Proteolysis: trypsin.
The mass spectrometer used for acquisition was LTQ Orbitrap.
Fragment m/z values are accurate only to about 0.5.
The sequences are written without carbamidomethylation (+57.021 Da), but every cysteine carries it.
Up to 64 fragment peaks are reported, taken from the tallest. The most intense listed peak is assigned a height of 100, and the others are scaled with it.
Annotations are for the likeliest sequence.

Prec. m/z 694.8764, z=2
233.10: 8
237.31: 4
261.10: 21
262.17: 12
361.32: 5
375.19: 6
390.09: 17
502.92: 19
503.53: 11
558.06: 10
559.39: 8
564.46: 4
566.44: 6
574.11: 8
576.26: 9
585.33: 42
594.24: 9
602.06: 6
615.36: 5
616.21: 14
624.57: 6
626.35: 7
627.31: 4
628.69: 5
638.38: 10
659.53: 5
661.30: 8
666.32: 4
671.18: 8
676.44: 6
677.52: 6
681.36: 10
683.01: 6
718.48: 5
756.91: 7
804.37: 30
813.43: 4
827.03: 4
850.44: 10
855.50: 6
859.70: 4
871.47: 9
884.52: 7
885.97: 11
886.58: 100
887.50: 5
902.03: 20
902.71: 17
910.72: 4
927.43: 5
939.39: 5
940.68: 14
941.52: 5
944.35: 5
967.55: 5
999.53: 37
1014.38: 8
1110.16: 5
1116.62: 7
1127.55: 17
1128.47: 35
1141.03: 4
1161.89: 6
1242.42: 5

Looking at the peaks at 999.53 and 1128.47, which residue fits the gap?
A residue mass of 129.04, that of glutamate (E), matches the observed gap of 128.94.

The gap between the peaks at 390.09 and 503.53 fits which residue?
Peak-to-peak difference 113.44; matches leucine or isoleucine (L/I), residue mass 113.08.

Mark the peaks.
y7 at 886.58; y5 at 585.33; y8 at 999.53; y9 at 1128.47; b6 at 804.37; b2 at 261.10; b3 at 390.09; b9 at 1127.55; b4 at 503.53; a2 at 233.10; a5 at 661.30; b5-H2O at 671.18; b8 at 1014.38; y3 at 375.19; b10 at 1242.42; y7 iso1 at 887.50

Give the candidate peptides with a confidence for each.
FLELWDPIIDK (very high)

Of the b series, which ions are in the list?
b2, b3, b4, b6, b8, b9 and b10.

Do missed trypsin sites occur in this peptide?
Zero.

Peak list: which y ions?
y3, y5, y7, y8 and y9.

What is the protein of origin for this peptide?
DNA helicase (OsJ_07989, B9F1W5), residues 1471 to 1481; the same sequence is also encoded elsewhere (other genes: 3).